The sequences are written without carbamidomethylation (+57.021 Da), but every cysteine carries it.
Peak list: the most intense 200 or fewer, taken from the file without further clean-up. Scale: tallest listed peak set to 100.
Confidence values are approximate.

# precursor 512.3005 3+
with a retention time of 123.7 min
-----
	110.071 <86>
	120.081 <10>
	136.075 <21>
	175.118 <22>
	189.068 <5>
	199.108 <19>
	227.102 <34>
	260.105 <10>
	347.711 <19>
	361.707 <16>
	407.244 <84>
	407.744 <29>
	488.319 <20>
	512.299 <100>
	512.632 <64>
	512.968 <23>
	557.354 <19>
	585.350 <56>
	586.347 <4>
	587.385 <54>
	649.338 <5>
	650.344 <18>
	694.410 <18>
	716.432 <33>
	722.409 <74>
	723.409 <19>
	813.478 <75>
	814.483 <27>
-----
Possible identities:
#1 ARPFIHPEVSLLR: very strong
Elemental formula: C71H115N21O17
Calculated monoisotopic mass: 1533.8780 Da
Mass error: +1.1 ppm
Bond coverage: 6 of 12
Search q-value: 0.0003
Stretches of unproven order: A1-I5, S10-L12
Annotation: 110.071 H immonium, 120.081 F immonium, 175.118 y1, 199.108 internal PE-CO, 227.102 internal PE, 361.707 b6^2, 407.244 y7^2, 407.744 y7^2 M+1, 488.319 y4, 512.299 parent^3, 512.632 parent^3 M+1, 512.968 parent^3 M+2, 557.354 a5, 585.350 b5, 587.385 y5, 694.410 a6, 716.432 y6, 722.409 b6, 723.409 b6 M+1, 813.478 y7, 814.483 y7 M+1

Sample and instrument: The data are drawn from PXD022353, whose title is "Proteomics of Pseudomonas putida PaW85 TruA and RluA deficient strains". The sample material stems from Pseudomonas putida KT2440. Experimental condition: strain: PaW85 (KT2440 isogenic); material: whole cells; genotype: wild type; medium: M9 glucose + casamino acids; time: mid-log phase. The digesting enzyme was trypsin. Acquisition was done on LTQ Orbitrap XL.